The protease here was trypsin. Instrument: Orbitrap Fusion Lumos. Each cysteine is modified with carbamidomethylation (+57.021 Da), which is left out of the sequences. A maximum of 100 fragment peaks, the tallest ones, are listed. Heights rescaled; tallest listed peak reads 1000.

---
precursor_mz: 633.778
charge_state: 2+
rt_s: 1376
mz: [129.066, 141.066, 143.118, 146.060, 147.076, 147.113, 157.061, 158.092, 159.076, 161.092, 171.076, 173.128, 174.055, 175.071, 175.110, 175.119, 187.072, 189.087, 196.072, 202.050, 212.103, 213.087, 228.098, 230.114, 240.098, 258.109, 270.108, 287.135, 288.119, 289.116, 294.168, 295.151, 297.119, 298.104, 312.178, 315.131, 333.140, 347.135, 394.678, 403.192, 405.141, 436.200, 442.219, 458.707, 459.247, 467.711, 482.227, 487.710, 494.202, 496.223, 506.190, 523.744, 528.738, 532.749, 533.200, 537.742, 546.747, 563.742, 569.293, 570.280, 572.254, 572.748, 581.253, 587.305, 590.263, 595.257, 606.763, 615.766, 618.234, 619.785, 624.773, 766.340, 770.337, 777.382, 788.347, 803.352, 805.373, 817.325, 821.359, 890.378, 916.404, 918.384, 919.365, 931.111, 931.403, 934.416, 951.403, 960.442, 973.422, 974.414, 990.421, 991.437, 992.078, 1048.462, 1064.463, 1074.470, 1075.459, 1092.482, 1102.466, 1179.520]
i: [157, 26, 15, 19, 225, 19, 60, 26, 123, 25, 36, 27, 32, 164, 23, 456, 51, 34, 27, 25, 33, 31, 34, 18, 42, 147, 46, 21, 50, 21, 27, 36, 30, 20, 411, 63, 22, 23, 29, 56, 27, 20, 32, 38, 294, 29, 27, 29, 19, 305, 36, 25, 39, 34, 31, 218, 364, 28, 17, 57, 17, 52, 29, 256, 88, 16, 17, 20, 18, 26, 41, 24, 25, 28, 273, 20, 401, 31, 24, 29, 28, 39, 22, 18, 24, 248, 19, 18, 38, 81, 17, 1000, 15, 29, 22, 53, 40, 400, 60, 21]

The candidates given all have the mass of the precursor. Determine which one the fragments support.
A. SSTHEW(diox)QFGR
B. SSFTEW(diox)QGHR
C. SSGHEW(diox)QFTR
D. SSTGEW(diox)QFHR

Candidate D. The b and y ion matches total 8 for A, 7 for B, 6 for C and 16 for D.

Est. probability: 0.90
Ion assignments: {"internal TG-H2O": 141.07, "a2+": 147.08, "b2-H2O+": 157.06, "y1-NH3+": 158.09, "internal TG": 159.08, "internal ST-CO": 161.09, "internal ST-H2O": 171.08, "b2+": 175.07, "y1+": 175.12, "internal GE": 187.07, "internal ST": 189.09, "b3-H2O+": 258.11, "internal TGE-H2O": 270.11, "internal TGE": 288.12, "y2-H2O+": 294.17, "y2-NH3+": 295.15, "y2+": 312.18, "b4-H2O+": 315.13, "b4+": 333.14, "internal W(diox)Q": 347.14, "y5-NH3++": 394.68, "y5++": 403.19, "internal GEW(diox)": 405.14, "y3-NH3+": 442.22, "y6-H2O++": 458.71, "y3+": 459.25, "y6++": 467.71, "y7-NH3++": 487.71, "internal W(diox)QF": 494.20, "y7++": 496.22, "internal TGEW(diox)": 506.19, "internal GEW(diox)Q": 533.20, "y8-H2O++": 537.74, "y8++": 546.75, "y4-H2O+": 569.29, "y4-NH3+": 570.28, "y9-H2O++": 581.25, "y4+": 587.31, "y9++": 590.26, "precursor-H2O++": 624.77, "y5-NH3+": 788.35, "y5+": 805.37, "y6-H2O+": 916.40, "y6+": 934.42, "y7-H2O+": 973.42, "y7-NH3+": 974.41, "y7+": 991.44, "y8-H2O+": 1074.47, "y8-NH3+": 1075.46, "y8+": 1092.48, "y9+": 1179.52}